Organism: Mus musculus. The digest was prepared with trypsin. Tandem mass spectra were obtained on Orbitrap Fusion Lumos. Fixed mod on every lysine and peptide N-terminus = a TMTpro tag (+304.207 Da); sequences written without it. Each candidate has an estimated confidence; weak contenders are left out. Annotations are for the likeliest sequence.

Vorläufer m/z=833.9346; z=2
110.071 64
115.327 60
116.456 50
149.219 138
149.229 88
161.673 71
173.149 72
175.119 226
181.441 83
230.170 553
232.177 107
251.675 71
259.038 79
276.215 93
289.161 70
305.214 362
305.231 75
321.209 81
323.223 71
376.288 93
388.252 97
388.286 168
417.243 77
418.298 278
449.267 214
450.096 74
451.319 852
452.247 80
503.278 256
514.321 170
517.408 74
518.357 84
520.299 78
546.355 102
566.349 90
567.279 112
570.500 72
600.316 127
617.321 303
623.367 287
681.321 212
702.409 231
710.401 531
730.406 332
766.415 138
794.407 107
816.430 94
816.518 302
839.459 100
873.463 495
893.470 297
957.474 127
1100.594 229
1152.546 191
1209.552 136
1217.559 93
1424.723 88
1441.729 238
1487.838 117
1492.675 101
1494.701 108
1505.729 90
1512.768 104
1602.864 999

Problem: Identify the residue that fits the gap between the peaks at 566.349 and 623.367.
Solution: Observed difference: 57.018. Matching residue: glycine (G). Residue mass: 57.021.

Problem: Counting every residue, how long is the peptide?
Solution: Residue count: 9.

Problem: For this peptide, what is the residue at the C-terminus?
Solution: K, lysine.

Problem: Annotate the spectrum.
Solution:
* 451.319 = y1
* 566.349 = y2
* 623.367 = y3
* 710.401 = y4
* 873.463 = y5
* 1100.594 = y7
* 452.247 = b1
* 567.279 = b2
* 681.321 = b3
* 794.407 = b4
* 957.474 = b5
* 503.278 = b2-CH4SO
* 617.321 = b3-CH4SO
* 730.406 = b4-CH4SO
* 893.470 = b5-CH4SO
* 1152.546 = b8-CH4SO
* 766.415 = a4
* 305.214 = whole tag

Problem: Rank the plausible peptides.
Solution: M(+15.99)DNIYSGDK (firm, 99%)